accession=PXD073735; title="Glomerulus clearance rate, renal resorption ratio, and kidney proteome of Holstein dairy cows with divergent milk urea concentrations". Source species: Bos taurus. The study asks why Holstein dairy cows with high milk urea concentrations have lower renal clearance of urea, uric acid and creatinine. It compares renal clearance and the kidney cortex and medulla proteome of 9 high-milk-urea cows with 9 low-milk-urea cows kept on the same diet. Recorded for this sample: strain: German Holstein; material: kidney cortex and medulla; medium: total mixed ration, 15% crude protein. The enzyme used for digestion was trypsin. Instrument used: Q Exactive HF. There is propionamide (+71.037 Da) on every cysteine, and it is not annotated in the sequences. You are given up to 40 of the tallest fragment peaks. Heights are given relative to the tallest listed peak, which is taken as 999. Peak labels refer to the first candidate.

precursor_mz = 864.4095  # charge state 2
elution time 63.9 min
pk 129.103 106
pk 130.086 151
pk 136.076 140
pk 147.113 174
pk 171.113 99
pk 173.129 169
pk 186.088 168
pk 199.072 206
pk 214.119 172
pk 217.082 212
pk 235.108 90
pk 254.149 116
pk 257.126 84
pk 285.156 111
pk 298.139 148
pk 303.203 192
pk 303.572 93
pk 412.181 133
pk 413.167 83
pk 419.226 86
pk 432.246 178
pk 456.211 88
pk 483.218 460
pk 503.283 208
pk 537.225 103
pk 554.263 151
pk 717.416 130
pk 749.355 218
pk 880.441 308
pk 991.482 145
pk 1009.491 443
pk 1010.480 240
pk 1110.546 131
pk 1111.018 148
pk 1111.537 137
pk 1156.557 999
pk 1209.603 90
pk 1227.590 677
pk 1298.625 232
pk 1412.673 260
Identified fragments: 147.113 (y(1)+ +K) | 303.203 (y(3)+ +GV) | 432.246 (y(4)+ +E) | 503.283 (y(5)+ +A) | 717.416 (y(7)+ +TL) | 880.441 (y(8)+ +M(+31.99)) | 1009.491 (y(9)+ +E) | 1156.557 (y(10)+ +F) | 1227.590 (y(11)+ +A) | 1298.625 (y(12)+ +A) | 1412.673 (y(13)+ +N) | 217.082 (b(2)+ +ES) | 129.103 (y(1)-H2O+) | 130.086 (y(1)-NH3+) | 991.482 (y(9)-H2O+) | 199.072 (b(2)-H2O+) | 298.139 (b(3)-H2O+) | 412.181 (b(4)-H2O+) | 413.167 (b(4)-NH3+) | 483.218 (b(5)-H2O+) | 554.263 (b(6)-H2O+) | 186.088 (internal NA) | 214.119 (internal VN) | 257.126 (internal NAA) | 285.156 (internal VNA)
Candidate: ESVNAAFEM(+31.99)TLAEGVK, very likely, 90%
Chemical formula: C73H118N18O28S
Calculated mass: 1726.8084 Da
Matched intensity: 76%
Backbone bonds with an ion: 12 of 15
Measured neutral mass: 1726.804 Da
Order not fixed by the main ion series: E1-S2, T10-L11, G14-V15